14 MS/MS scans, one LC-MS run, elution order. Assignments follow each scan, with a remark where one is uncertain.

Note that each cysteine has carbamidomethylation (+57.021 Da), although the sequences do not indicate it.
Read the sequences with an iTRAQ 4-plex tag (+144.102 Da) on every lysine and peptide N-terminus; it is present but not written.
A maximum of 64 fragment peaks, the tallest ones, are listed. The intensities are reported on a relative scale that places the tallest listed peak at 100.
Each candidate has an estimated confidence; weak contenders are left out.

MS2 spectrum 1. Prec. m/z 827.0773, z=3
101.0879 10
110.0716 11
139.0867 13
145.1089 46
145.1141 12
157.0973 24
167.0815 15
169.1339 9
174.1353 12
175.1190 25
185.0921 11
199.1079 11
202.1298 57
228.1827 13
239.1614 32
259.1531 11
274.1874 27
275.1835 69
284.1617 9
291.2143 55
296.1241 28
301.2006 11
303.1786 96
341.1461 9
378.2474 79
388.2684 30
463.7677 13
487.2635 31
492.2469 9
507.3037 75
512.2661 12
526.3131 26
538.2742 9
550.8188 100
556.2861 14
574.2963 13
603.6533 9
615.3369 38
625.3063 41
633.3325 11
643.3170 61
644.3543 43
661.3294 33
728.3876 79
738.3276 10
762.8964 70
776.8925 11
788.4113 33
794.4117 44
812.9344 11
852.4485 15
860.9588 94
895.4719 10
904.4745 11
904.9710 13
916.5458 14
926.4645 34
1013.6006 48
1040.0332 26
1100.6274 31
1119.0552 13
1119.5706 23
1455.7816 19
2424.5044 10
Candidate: GTPSSSPVS(+79.97)PQ(+0.98)ESPKHESK (fairly high, 90%)
Calculated monoisotopic mass: 2478.2005 Da; Backbone bonds with an ion: 13 of 18; Protein: Sorbin and SH3 domain-containing protein 1 (Sorbs1, Q62417); Protein's organism: Mus musculus
Peak annotations:
110.0716	immonium H
145.1089	intact tag
157.0973	int(PS-CO)
167.0815	int(PS-H2O)
174.1353	a1
185.0921	int(PS)
199.1079	int(TP)
202.1298	b1
274.1874	y1-NH3
275.1835	a2
284.1617	int(SPV)
291.2143	y1
303.1786	b2
378.2474	y2
487.2635	b4
507.3037	y6 2+
550.8188	y7 2+
556.2861	b5-H2O
574.2963	b5
615.3369	y8 2+
633.3325	a6
643.3170	b6-H2O
644.3543	y4
661.3294	b6
728.3876	y10 2+
762.8964	y11-H3PO4 2+
794.4117	p-H3PO4 3+
860.9588	y13-H3PO4 2+
904.4745	y14-H3PO4 2+
904.9710	y14-H3PO4 2+ M+1
916.5458	y5
926.4645	b9-H3PO4
1013.6006	y6
1040.0332	y17-H3PO4 2+
1100.6274	y7
1455.7816	y10

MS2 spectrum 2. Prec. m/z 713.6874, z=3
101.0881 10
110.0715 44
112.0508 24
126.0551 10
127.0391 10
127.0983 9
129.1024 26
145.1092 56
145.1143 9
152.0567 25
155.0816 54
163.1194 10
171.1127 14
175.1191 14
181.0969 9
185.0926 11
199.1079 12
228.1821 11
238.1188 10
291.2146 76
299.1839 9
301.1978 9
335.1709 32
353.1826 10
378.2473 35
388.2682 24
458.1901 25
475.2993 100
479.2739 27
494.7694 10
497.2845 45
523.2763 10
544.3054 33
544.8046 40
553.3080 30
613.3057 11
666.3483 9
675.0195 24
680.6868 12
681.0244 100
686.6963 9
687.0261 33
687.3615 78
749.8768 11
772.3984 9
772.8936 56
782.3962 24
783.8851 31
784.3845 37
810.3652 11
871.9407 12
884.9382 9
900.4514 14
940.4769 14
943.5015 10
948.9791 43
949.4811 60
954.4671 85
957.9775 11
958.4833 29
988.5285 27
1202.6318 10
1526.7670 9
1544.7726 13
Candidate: PGPTPS(+79.97)GTN(+0.98)VGSSGRSPSK (low, 50%) or PGPTPSGTNVGSSGRS(+79.97)PSK at M+1 (very low, 25%) or PGPTPS(+79.97)GTNVGSSGRSPSK at M+1 (very low, 5%)
Peak annotations for the first candidate:
145.1092	intact tag
291.2146	y1
299.1839	b2
353.1826	int(GPTP)
378.2473	y2
475.2993	y3
479.2739	b4-H2O
494.7694	y9-H2O 2+
497.2845	b4
544.3054	y10-H2O 2+
544.8046	y10-H2O 2+ M+1
553.3080	y10 2+
681.0244	p-H3PO4 3+
772.8936	y15-H3PO4 2+
783.8851	b16-H3PO4 2+
784.3845	b16-H3PO4 2+ M+1
871.9407	y17-H3PO4 2+
900.4514	y18-H3PO4 2+
988.5285	y9-H2O
1202.6318	y11-H2O
1544.7726	y15-H3PO4

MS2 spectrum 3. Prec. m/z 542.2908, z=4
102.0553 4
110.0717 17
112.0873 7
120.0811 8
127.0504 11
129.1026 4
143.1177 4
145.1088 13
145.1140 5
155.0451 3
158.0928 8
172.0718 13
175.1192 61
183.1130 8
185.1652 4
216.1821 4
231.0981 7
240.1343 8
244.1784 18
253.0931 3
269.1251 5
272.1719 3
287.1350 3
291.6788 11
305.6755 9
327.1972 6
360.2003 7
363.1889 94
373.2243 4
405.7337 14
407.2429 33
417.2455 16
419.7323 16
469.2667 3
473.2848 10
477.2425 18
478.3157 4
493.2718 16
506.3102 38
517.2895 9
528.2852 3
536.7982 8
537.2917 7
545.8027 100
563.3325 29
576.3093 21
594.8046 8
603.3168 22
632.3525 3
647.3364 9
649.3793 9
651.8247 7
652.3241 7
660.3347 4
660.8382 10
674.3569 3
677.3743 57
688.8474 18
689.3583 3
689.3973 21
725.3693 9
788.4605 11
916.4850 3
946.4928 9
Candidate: VYVGNLGNN(+0.98)GNKTELER (high, 98%)
Calculated monoisotopic mass: 2165.1320 Da; Backbone bonds with an ion: 13 of 16; Protein: Serine/arginine-rich splicing factor 3 (Srsf3, P84104); Protein's organism: Mus musculus
Peak annotations:
102.0553	immonium E
112.0873	immonium R-NH3
145.1088	intact tag
158.0928	y1-NH3
172.0718	int(GN)
175.1192	y1
216.1821	a1
231.0981	int(TE)
244.1784	b1
287.1350	y2-NH3
407.2429	b2
417.2455	y3
478.3157	a3
506.3102	b3
517.2895	y7 2+
536.7982	y8-H2O 2+
537.2917	y8-NH3 2+
545.8027	y8 2+
563.3325	b4
594.8046	y9-NH3 2+
603.3168	y9 2+
647.3364	y5
649.3793	a5
651.8247	y10-NH3 2+
652.3241	y10-NH3 2+ M+1
660.3347	y10 2+
677.3743	b5
688.8474	y11 2+

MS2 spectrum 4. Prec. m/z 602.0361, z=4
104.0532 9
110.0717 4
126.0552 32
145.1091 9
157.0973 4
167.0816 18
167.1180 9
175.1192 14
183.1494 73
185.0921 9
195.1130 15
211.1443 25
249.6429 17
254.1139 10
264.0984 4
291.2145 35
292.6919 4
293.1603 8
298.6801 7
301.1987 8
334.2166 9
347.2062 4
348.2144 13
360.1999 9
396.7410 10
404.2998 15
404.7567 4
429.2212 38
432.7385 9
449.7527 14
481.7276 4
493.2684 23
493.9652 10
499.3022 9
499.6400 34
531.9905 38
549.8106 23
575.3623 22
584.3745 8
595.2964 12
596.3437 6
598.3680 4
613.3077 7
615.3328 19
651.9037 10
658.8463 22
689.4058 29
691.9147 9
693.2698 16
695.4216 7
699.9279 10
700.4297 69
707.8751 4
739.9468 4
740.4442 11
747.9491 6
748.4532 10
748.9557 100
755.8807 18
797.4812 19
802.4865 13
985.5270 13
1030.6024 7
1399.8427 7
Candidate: TNS(+79.97)PSIS(+79.97)PSMLSNAEHKR at M+1 (fairly high, 90%)
Calculated monoisotopic mass: 2403.0899 Da; Backbone bonds with an ion: 8 of 17; Protein: Ataxin-2 (Atxn2, O70305); Protein's organism: Mus musculus
Peak annotations:
104.0532	immonium M
110.0717	immonium H
145.1091	intact tag
175.1192	y1
292.6919	y3 2+
360.1999	b2
429.2212	b3-H3PO4
449.7527	y6 2+
493.2684	y7 2+
549.8106	y8 2+
584.3745	y3
613.3077	b5-H3PO4
615.3328	y9 2+
658.8463	y10 2+
693.2698	b5-H2O
985.5270	y7

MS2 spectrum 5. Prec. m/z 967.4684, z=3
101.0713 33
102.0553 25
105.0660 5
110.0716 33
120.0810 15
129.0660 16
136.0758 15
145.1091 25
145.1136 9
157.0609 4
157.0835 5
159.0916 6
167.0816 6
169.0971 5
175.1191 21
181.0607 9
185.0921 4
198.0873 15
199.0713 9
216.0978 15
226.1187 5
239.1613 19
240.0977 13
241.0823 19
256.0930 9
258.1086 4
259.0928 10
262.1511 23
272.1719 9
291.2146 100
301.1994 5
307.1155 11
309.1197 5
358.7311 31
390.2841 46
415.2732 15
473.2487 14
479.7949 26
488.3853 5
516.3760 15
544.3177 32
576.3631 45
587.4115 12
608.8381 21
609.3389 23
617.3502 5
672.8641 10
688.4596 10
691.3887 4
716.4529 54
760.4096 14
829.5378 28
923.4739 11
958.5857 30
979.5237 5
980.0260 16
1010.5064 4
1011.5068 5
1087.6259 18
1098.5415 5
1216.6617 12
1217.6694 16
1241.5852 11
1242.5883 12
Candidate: KVAELEEEQSQGSSSYS(+79.97)DWVK at M+2 (fairly high, 95%)
Calculated monoisotopic mass: 2897.3697 Da; Backbone bonds with an ion: 12 of 20; Protein: Microtubule-associated protein 1A (Map1a, Q9QYR6); Protein's organism: Mus musculus
Peak annotations:
101.0713	immonium Q
102.0553	immonium E
136.0758	immonium Y
145.1091	intact tag
159.0916	immonium W
198.0873	int(QS-H2O)
216.0978	int(QS)
240.0977	int(EQ-H2O)
241.0823	int(EE-H2O)
258.1086	int(EQ)
259.0928	int(EE)
291.2146	y1
358.7311	b4 2+
390.2841	y2
415.2732	b5 2+
479.7949	b6 2+
488.3853	a2
516.3760	b2
544.3177	b7 2+
576.3631	y3
587.4115	b3
608.8381	b8 2+
609.3389	b8 2+ M+1
672.8641	b9 2+
688.4596	a4
691.3887	y4
716.4529	b4
760.4096	y5-H3PO4
829.5378	b5
923.4739	y6-H3PO4
958.5857	b6
1010.5064	y7-H3PO4
1011.5068	y7-H3PO4 M+1
1087.6259	b7
1216.6617	b8
1217.6694	b8 M+1
1241.5852	y10-H3PO4
1242.5883	y10-H3PO4 M+1

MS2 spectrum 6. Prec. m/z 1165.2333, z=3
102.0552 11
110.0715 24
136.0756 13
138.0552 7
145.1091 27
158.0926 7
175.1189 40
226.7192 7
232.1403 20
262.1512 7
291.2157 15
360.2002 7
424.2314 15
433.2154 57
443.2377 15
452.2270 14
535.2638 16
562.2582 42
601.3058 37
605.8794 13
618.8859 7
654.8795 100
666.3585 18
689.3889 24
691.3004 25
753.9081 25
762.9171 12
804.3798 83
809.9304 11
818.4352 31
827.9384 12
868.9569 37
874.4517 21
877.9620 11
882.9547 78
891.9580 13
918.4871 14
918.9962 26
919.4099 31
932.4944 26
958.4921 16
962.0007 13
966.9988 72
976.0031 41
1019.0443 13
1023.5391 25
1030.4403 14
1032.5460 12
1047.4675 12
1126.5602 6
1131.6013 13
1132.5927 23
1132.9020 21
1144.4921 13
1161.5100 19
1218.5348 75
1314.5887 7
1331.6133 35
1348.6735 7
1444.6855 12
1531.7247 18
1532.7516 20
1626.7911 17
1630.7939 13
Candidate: SGYTLVRKDS(+79.97)EEEVSLLGNQDIEEGNSR at M+1 (high, 99%)
Calculated monoisotopic mass: 3491.6661 Da; Backbone bonds with an ion: 18 of 27; Protein: V-type proton ATPase 116 kDa subunit a 2 (Atp6v0a2, P15920); Protein's organism: Mus musculus
Peak annotations:
102.0552	immonium E
136.0756	immonium Y
145.1091	intact tag
158.0926	y1-NH3
175.1189	y1
232.1403	b1
262.1512	y2
424.2314	a3
433.2154	y4
452.2270	b3
535.2638	b4-H2O
562.2582	y5
654.8795	b9 2+
666.3585	b5
689.3889	b10-H3PO4 2+
691.3004	y6
753.9081	b11-H3PO4 2+
804.3798	y7
818.4352	b12-H3PO4 2+
882.9547	b13-H3PO4 2+
919.4099	y8
932.4944	b14-H3PO4 2+
976.0031	b15-H3PO4 2+
1030.4403	y9-NH3
1032.5460	b16-H3PO4 2+
1047.4675	y9
1144.4921	y10-NH3
1161.5100	y10
1218.5348	y11
1314.5887	y12-NH3
1331.6133	y12
1444.6855	y13
1531.7247	y14
1630.7939	y15

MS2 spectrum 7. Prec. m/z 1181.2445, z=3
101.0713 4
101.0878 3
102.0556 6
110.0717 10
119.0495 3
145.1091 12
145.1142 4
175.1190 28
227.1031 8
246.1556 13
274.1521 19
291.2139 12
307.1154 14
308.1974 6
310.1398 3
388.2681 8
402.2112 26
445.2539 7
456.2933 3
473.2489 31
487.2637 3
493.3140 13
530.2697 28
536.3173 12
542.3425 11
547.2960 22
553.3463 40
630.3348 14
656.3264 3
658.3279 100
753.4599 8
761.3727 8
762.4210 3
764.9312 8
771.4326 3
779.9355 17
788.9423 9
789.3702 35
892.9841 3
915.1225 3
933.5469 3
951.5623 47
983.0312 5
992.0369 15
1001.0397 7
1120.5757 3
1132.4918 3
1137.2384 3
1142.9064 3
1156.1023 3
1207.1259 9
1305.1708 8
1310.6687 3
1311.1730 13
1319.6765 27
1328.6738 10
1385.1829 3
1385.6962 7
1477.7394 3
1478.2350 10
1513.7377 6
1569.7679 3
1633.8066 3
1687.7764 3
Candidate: EQAGQM(+15.99)PETAAGEPTPEPPRTSS(+79.97)PTSLPPLAR at M+1 (fairly high, 85%) or EQAGQM(+15.99)PETAAGEPTPEPPRTS(+79.97)SPTSLPPLAR at M+1 (very low, 5%)
These differ only in where the modification sits.
Calculated monoisotopic mass: 3539.6725 Da; Backbone bonds with an ion: 11 of 31; Protein: Eukaryotic translation initiation factor 4 gamma 3 (Eif4g3, Q80XI3); Protein's organism: Mus musculus
Peak annotations for the first candidate:
101.0713	immonium Q
102.0556	immonium E
145.1091	intact tag
175.1190	y1
227.1031	int(PE)
246.1556	y2
274.1521	b1
308.1974	int(LPP)
402.2112	b2
445.2539	a3
456.2933	y4
473.2489	b3
530.2697	b4
536.3173	y5-NH3
553.3463	y5
630.3348	a5
658.3279	b5
753.4599	y7
779.9355	y15-H3PO4 2+
892.9841	y17-H3PO4 2+
933.5469	y9-H2O
951.5623	y9
992.0369	y19-H3PO4 2+
1156.1023	y23-H3PO4 2+
1319.6765	y26-H3PO4 2+

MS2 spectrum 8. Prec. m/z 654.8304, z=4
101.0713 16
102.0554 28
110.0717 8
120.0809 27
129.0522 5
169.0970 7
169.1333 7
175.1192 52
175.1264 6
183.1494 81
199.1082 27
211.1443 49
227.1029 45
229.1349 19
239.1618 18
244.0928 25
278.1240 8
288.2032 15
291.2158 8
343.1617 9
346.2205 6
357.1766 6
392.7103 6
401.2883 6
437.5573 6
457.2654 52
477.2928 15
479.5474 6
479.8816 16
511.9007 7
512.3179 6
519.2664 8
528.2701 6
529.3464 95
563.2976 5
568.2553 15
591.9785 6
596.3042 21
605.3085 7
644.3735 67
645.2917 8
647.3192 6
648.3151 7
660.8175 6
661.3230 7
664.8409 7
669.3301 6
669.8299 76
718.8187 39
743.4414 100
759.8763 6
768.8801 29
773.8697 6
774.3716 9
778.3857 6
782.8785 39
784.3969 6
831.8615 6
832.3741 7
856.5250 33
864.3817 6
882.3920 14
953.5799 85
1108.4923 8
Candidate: SRS(+79.97)PPDRDATEPEPLVDQLIR at M+1 (fairly high, 85%) or S(+79.97)RSPPDRDATEPEPLVDQLIR at M+1 (very low, 15%)
These differ only in where the modification sits.
Calculated monoisotopic mass: 2614.2874 Da; Backbone bonds with an ion: 13 of 20; Protein: F-box/WD repeat-containing protein 8 (Fbxw8, Q8BIA4); Protein's organism: Mus musculus
Peak annotations for the first candidate:
101.0713	immonium Q
102.0554	immonium E
175.1192	y1
183.1494	int(PL-CO)
199.1082	int(EP-CO)
211.1443	int(PL)
227.1029	int(EP)
229.1349	b3-H3PO4 2+
244.0928	int(DQ)
278.1240	b3 2+
288.2032	y2
343.1617	int(VDQ)
357.1766	int(DQL)
401.2883	y3
457.2654	b3-H3PO4
477.2928	y8 2+
479.5474	b11 3+
479.8816	b11 3+ M+1
511.9007	b12 3+
512.3179	y4-NH3
519.2664	b8-H3PO4 2+
529.3464	y4
568.2553	b8 2+
605.3085	b10-H3PO4 2+
644.3735	y5
645.2917	b10-H2O 2+
669.8299	b11-H3PO4 2+
718.8187	b11 2+
743.4414	y6
782.8785	b13-H3PO4 2+
831.8615	b13 2+
856.5250	y7
864.3817	b6
953.5799	y8

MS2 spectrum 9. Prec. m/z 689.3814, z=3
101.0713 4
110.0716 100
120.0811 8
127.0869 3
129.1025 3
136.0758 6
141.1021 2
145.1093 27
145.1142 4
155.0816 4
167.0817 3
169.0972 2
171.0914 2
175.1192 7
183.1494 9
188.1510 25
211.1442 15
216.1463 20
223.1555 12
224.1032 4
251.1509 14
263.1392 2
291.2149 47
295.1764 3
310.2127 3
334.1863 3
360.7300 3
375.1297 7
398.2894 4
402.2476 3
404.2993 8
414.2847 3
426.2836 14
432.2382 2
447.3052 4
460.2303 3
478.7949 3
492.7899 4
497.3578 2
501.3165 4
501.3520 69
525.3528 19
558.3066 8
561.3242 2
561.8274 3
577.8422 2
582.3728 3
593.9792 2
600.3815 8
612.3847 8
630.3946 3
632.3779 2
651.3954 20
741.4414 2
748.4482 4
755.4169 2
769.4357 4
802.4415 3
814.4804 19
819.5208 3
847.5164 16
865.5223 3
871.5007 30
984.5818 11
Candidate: APLVGS(+79.97)PVHLGPSQPLK at M+1 (fairly high, 85%)
Calculated monoisotopic mass: 2064.1376 Da; Backbone bonds with an ion: 7 of 16; Protein: Nestin (Nes, Q6P5H2); Protein's organism: Mus musculus
Peak annotations:
101.0713	immonium Q
110.0716	immonium H
127.0869	int(GP-CO)
145.1093	intact tag
155.0816	int(GP)
183.1494	int(PL-CO)
188.1510	a1
211.1442	int(PL)
216.1463	b1
223.1555	int(HL-CO)
251.1509	int(HL)
291.2149	y1
310.2127	int(PLV)
334.1863	int(PVH)
398.2894	a3
404.2993	y2
426.2836	b3
492.7899	b9-H3PO4 2+
497.3578	a4
501.3520	y3
525.3528	b4
577.8422	b11-H3PO4 2+
582.3728	b5
612.3847	y4-NH3
651.3954	b6-H3PO4
748.4482	b7-H3PO4
847.5164	b8-H3PO4
984.5818	b9-H3PO4

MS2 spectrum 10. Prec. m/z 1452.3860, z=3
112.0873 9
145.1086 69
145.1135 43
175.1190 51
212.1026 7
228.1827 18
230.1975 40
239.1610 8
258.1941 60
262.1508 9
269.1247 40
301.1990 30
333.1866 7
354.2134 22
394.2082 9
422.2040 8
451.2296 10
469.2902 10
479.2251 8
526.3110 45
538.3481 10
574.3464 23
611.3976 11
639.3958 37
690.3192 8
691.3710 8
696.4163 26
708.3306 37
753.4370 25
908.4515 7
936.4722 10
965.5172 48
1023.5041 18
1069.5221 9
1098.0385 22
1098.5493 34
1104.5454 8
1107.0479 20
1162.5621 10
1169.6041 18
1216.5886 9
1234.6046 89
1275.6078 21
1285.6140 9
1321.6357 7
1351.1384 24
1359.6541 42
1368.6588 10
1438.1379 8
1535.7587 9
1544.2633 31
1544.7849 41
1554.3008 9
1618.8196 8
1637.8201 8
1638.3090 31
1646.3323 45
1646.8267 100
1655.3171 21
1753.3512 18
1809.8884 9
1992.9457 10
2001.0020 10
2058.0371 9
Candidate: LPNGLGGPN(+0.98)GFPKPAPEEGPPELNRQS(+79.97)PNSSSAATSVASR at M+1 (fairly high, 90%)
Calculated monoisotopic mass: 4353.1270 Da; Backbone bonds with an ion: 16 of 39; Protein: Probable E3 ubiquitin-protein ligase IRF2BPL (Irf2bpl, Q8K3X4); Protein's organism: Mus musculus
Peak annotations:
112.0873	immonium R-NH3
145.1086	intact tag
175.1190	y1
212.1026	int(PN)
230.1975	a1
258.1941	b1
262.1508	y2
269.1247	int(PNG)
333.1866	y3
469.2902	b3
526.3110	b4
538.3481	int(PKPA)
574.3464	int(GFPK)
611.3976	a5
639.3958	b5
691.3710	y7
696.4163	b6
753.4370	b7
936.4722	y10
965.5172	b9
1023.5041	y11
1069.5221	y21-H3PO4 2+
1098.0385	y22-H3PO4 2+
1098.5493	y22-H3PO4 2+ M+1
1162.5621	y23-H3PO4 2+
1169.6041	b11
1216.5886	y13-H2O
1234.6046	y13
1275.6078	y25-H3PO4 2+
1359.6541	y27-H3PO4 2+
1535.7587	y28-H2O 2+
1544.2633	y29-H3PO4 2+
1646.3323	y31-H3PO4 2+
1646.8267	y31-H3PO4 2+ M+1
1753.3512	b31 2+

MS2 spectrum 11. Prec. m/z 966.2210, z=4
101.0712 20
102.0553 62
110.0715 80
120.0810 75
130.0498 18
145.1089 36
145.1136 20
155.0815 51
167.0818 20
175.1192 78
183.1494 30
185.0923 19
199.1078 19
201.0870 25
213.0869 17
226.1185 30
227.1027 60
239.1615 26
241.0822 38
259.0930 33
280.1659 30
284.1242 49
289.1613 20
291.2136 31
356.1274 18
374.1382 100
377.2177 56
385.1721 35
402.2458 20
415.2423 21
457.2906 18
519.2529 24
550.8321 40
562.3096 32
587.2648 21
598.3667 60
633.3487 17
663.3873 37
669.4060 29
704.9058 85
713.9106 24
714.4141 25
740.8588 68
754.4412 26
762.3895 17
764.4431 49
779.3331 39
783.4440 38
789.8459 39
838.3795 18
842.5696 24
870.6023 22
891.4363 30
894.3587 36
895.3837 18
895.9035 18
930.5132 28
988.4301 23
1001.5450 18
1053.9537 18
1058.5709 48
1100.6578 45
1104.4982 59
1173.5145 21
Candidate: LQALKEEPQTVPEM(+15.99)PGETPPLS(+79.97)PIDMESQER at M+1 (fairly high, 90%)
Calculated monoisotopic mass: 3859.8505 Da; Backbone bonds with an ion: 11 of 30; Protein: Transcription factor Jun (Jun, P05627); Protein's organism: Mus musculus
Peak annotations:
101.0712	immonium Q
102.0553	immonium E
145.1089	intact tag
175.1192	y1
284.1242	int(PGE)
356.1274	int(PEM(+15.99)-H2O)
374.1382	int(PEM(+15.99))
385.1721	int(PGET)
457.2906	b3
519.2529	y4
550.8321	b7 2+
587.2648	y10-H3PO4 2+
663.3873	b9 2+
704.9058	b10-H2O 2+
713.9106	b10 2+
714.4141	b10 2+ M+1
740.8588	y13-H3PO4 2+
754.4412	b11-H2O 2+
779.3331	y6
789.8459	y13 2+
842.5696	b5
894.3587	y7
1100.6578	b7
1104.4982	y9
1173.5145	y10-H3PO4

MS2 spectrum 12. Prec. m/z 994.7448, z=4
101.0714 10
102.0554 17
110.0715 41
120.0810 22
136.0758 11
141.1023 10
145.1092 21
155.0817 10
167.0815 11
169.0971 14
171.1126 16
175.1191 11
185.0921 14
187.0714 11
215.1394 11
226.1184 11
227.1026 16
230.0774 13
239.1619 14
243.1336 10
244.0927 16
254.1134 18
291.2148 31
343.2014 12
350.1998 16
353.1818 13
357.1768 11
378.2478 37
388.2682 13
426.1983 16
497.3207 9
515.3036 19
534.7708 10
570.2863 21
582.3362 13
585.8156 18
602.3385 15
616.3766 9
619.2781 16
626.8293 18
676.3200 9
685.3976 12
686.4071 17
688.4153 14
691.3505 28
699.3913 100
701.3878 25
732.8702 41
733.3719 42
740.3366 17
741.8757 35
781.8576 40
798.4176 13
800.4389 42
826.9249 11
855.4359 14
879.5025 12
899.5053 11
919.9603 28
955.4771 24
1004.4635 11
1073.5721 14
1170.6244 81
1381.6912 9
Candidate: ANQSRPNS(+79.97)SALETLGGEALTN(+0.98)GGLELPSSVTPSHSK (low, 50%) or ANQSRPNSS(+79.97)ALETLGGEALTNGGLELPSSVTPSHSK at M+1 (very low, 20%) or ANQSRPNS(+79.97)SALETLGGEALTNGGLELPSSVTPSHSK at M+1 (very low, 15%)
Protein: Serine/threonine-protein kinase 10 (Stk10, O55098); Protein's organism: Mus musculus
Peak annotations for the first candidate:
101.0714	immonium Q
102.0554	immonium E
110.0715	immonium H
145.1092	intact tag
167.0815	int(PS-H2O)
171.1126	int(LG)
185.0921	int(PS)
187.0714	int(GE)
215.1394	int(TL)
230.0774	int(N(+0.98)GG)
243.1336	int(LE)
244.0927	int(GGE)
291.2148	y1
350.1998	y5 2+
357.1768	int(LGGE)
378.2478	y2
515.3036	y3
534.7708	b9-H3PO4 2+
570.2863	b10-H3PO4 2+
585.8156	y10 2+
602.3385	y4
619.2781	b10 2+
626.8293	b11-H3PO4 2+
691.3505	b12-H3PO4 2+
699.3913	y5
701.3878	b5
740.3366	b12 2+
741.8757	b13-H3PO4 2+
781.8576	b13-H2O 2+
798.4176	b14-H3PO4 2+
800.4389	y6
826.9249	b15-H3PO4 2+
855.4359	b16-H3PO4 2+
899.5053	y7
919.9603	b17-H3PO4 2+
955.4771	b18-H3PO4 2+
1004.4635	b18 2+
1073.5721	y9
1170.6244	y10
1381.6912	b12-H3PO4

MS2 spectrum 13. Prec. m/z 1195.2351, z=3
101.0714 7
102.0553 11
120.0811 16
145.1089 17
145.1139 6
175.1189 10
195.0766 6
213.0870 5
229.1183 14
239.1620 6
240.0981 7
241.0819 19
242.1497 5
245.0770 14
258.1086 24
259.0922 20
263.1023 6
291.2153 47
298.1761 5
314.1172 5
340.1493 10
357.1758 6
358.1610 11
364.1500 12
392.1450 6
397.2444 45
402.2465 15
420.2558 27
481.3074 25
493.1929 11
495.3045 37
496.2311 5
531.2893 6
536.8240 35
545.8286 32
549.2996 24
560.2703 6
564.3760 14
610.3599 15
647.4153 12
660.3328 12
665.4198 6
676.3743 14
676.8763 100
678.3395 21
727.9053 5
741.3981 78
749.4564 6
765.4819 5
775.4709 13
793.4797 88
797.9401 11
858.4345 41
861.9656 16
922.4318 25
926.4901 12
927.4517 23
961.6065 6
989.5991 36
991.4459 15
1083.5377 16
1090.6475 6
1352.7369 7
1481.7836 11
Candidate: FKTQPVTFDEIQEVEEEGVS(+79.97)PM(+15.99)EEEK at M+1 (high, 99%)
Calculated monoisotopic mass: 3581.6738 Da; Backbone bonds with an ion: 15 of 25
Peak annotations:
101.0714	immonium Q
102.0553	immonium E
120.0811	immonium F
145.1089	intact tag
229.1183	int(EV)
240.0981	int(QE-H2O)
241.0819	int(EE-H2O)
242.1497	int(IQ)
245.0770	int(DE)
258.1086	int(QE)
259.0922	int(EE)
263.1023	int(FD)
291.2153	y1
298.1761	int(PVT)
340.1493	int(DEI-H2O)
357.1758	int(QEV)
358.1610	int(DEI)
364.1500	int(TFD)
392.1450	int(FDE)
397.2444	b4 2+
402.2465	y2-H2O
420.2558	y2
493.1929	int(TFDE)
495.3045	b6 2+
496.2311	y7-H3PO4 2+
531.2893	y3-H2O
536.8240	b7-H2O 2+
545.8286	b7 2+
549.2996	y3
560.2703	int(PVTFD)
564.3760	b2
610.3599	b8-H2O 2+
647.4153	b3-H2O
660.3328	y4-H2O
665.4198	b3
676.8763	b9 2+
678.3395	y4
741.3981	b10 2+
765.4819	a4
775.4709	b4-H2O
793.4797	b4
797.9401	b11 2+
858.4345	y6-CH4SO
861.9656	b12 2+
922.4318	y6
926.4901	b13 2+
961.6065	a6
989.5991	b6
991.4459	y7-H3PO4
1090.6475	b7
1352.7369	b9
1481.7836	b10

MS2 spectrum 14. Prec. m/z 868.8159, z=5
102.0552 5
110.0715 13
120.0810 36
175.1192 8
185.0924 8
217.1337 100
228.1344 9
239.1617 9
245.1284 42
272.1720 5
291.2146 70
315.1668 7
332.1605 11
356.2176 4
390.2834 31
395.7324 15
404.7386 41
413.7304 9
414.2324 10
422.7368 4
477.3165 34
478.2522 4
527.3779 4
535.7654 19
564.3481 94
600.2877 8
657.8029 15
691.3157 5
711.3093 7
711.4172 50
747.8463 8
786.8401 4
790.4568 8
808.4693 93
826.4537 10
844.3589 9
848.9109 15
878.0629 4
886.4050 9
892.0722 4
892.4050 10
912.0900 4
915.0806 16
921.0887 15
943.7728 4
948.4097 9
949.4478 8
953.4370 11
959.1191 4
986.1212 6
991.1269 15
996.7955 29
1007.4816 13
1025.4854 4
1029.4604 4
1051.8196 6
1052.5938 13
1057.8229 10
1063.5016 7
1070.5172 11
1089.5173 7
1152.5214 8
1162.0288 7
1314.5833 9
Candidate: RILS(+79.97)DDEDEDEEDAFKGSHTNSINISPFPFSSVK at M+2 (high, 99%)
Calculated monoisotopic mass: 4337.0378 Da; Backbone bonds with an ion: 9 of 33; Protein: DNA excision repair protein ERCC-6-like (Ercc6l, Q8BHK9); Protein's organism: Mus musculus
Peak annotations:
102.0552	immonium E
110.0715	immonium H
120.0810	immonium F
185.0924	int(SP)
217.1337	int(PF-CO)
228.1344	int(IN)
239.1617	y3 2+
245.1284	int(PF)
291.2146	y1
315.1668	int(NSI)
332.1605	int(SPF)
390.2834	y2
395.7324	y6-H2O 2+
404.7386	y6 2+
413.7304	b6-H3PO4 2+
414.2324	b6-H3PO4 2+ M+1
477.3165	y3
478.2522	b7-H3PO4 2+
527.3779	b3
535.7654	b8-H3PO4 2+
564.3481	y4
600.2877	b9-H3PO4 2+
657.8029	b10-H3PO4 2+
711.4172	y5
786.8401	b12-H3PO4 2+
790.4568	y6-H2O
808.4693	y6
826.4537	b6-H3PO4
844.3589	b13-H3PO4 2+
1029.4604	b24 3+
1052.5938	y8
1070.5172	b8-H3PO4
1089.5173	b16-H3PO4 2+

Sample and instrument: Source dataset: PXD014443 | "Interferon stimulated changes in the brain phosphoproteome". The sample is from Mus musculus. Recorded for this sample: material: primary astrocytes; extract: singly phosphorylated peptides; fraction: 2. Digest: trypsin. The experiment used Q Exactive as its mass spectrometer.